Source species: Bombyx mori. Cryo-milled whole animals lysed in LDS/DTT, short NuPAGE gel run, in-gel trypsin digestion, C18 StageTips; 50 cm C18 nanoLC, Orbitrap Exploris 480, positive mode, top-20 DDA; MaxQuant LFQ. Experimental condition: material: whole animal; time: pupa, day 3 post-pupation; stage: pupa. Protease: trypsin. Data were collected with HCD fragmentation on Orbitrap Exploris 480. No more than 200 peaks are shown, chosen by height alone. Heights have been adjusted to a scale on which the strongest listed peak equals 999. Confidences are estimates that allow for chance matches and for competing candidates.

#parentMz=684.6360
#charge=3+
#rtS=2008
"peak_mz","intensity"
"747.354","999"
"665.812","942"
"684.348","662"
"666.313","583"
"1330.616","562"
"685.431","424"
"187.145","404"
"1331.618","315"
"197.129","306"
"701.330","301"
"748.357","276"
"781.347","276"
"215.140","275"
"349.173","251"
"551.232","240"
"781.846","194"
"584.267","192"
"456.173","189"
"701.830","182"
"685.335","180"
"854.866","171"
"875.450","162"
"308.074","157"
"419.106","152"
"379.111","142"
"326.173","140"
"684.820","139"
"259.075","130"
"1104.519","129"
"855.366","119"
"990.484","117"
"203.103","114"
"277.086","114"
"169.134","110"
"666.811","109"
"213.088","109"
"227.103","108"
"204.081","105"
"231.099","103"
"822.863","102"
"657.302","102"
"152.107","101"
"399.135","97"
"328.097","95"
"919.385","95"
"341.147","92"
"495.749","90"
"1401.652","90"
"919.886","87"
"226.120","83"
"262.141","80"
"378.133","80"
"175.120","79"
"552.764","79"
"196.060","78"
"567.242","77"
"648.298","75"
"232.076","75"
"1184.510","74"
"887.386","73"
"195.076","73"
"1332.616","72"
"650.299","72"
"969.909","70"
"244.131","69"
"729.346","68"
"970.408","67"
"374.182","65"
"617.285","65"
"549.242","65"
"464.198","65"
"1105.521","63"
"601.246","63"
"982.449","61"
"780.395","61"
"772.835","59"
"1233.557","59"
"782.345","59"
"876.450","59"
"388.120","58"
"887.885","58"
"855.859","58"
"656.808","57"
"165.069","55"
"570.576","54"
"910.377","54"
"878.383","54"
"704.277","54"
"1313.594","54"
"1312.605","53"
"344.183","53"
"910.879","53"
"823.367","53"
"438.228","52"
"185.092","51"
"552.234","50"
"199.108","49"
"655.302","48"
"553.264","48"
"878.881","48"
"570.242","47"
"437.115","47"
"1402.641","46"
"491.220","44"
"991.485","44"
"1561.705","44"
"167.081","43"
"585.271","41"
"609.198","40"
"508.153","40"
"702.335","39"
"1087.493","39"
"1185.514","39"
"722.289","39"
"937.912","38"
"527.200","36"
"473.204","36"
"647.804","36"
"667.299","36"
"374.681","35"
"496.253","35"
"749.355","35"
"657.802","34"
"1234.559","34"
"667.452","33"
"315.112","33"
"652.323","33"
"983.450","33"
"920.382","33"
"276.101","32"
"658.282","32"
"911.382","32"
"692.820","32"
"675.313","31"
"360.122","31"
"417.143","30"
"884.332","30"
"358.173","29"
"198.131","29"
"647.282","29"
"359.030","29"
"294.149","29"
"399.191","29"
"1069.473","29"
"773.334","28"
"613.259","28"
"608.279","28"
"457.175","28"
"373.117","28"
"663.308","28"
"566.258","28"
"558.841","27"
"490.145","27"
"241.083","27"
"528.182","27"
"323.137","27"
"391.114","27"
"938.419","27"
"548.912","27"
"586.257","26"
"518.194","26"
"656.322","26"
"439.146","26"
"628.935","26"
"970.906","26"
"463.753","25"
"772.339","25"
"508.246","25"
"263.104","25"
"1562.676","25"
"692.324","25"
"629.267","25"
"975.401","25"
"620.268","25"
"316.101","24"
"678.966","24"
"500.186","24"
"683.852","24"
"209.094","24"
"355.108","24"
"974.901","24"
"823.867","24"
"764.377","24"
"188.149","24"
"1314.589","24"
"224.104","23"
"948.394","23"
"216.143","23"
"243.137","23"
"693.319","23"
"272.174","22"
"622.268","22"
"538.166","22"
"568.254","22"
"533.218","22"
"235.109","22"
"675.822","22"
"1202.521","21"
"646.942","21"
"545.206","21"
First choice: LTEM(ox)C(cam)APENDKPVSDSDK
Conf.: 99%
Not ruled out: n/a
Modified residues: oxidation on M4 and carbamidomethylation on C5
Formula: C82H134N22O35S2
Error: +1.9 ppm
Matched intensity: 73%
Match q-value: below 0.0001
Source protein: Odorant binding protein (fmxg2I3, C0SQ80)
Neutral mass: 2050.886 Da
Order not shown by the fragments: D17-K18
Annotated peaks:
187.145 → a2
188.149 → a2 isotope
197.129 → b2-H2O
198.131 → b2-H2O isotope
199.108 → int PE-CO
203.103 → int TE-CO
204.081 → int C(cam)A-CO
209.094 → int PE-H2O
213.088 → int TE-H2O
215.140 → b2
216.143 → b2 isotope
227.103 → int PE
231.099 → int TE
232.076 → int C(cam)A
244.131 → y2-H2O
259.075 → int EM(ox)-H2O
262.141 → y2
277.086 → int EM(ox)
308.074 → int M(ox)C(cam)
323.137 → int PEN-H2O
326.173 → b3-H2O
341.147 → int PEN
344.183 → b3
349.173 → y3
358.173 → int NDK
360.122 → int TEM(ox)-H2O
374.182 → y7++
374.681 → y7++ isotope
378.133 → int TEM(ox)
379.111 → int M(ox)C(cam)A
399.191 → int PVSD
419.106 → int EM(ox)C(cam)-H2O
437.115 → int EM(ox)C(cam)
438.228 → y8++
456.173 → int PEND
457.175 → int PEND isotope
464.198 → y4
473.204 → b4-H2O
491.220 → b4
508.153 → int EM(ox)C(cam)A
533.218 → y5-H2O
538.166 → int TEM(ox)C(cam)
551.232 → y5
552.234 → y5 isotope
552.764 → y10++
553.264 → y10++ isotope
570.242 → y15+++
570.576 → y15+++ isotope
584.267 → int PENDK
585.271 → int PENDK isotope
601.246 → int PVSDSD
608.279 → y11-H2O++
613.259 → y16+++
617.285 → y11++
646.942 → y17+++
647.282 → y17+++ isotope
650.299 → y6
656.808 → y12-H2O++
657.302 → y12-NH3++
657.802 → y12-NH3++ isotope
663.308 → parent-CH4SO+++
665.812 → y12++
666.313 → y12++ isotope
666.811 → y12++ 2nd isotope
678.966 → parent-NH3+++
692.324 → y13-H2O++
692.820 → y13-NH3++
693.319 → y13-NH3++ isotope
701.330 → y13++
701.830 → y13++ isotope
702.335 → y13++ 2nd isotope
704.277 → b6-H2O
722.289 → b6
729.346 → y7-H2O
747.354 → y7
748.357 → y7 isotope
749.355 → y7 2nd isotope
772.339 → y14-H2O++
772.835 → y14-NH3++
773.334 → y14-NH3++ isotope
781.347 → y14++
781.846 → y14++ isotope
782.345 → y14++ 2nd isotope
822.863 → y15-CH4SO++
823.367 → y15-CH4SO++ isotope
823.867 → y15-CH4SO++ 2nd isotope
854.866 → y15++
855.366 → y15++ isotope
875.450 → y8
876.450 → y8 isotope
887.386 → y16-CH4SO++
887.885 → y16-CH4SO++ isotope
910.377 → y16-H2O++
910.879 → y16-H2O++ isotope
911.382 → y16-H2O++ 2nd isotope
919.385 → y16++
919.886 → y16++ isotope
920.382 → y16++ 2nd isotope
937.912 → y17-CH4SO++
938.419 → y17-CH4SO++ isotope
969.909 → y17++
970.408 → y17++ isotope
970.906 → y17++ 2nd isotope
990.484 → y9
991.485 → y9 isotope
1087.493 → y10-NH3
1104.519 → y10
1105.521 → y10 isotope
1233.557 → y11
1234.559 → y11 isotope
1312.605 → y12-H2O
1313.594 → y12-NH3
1314.589 → y12-NH3 isotope
1330.616 → y12
1331.618 → y12 isotope
1332.616 → y12 2nd isotope
1401.652 → y13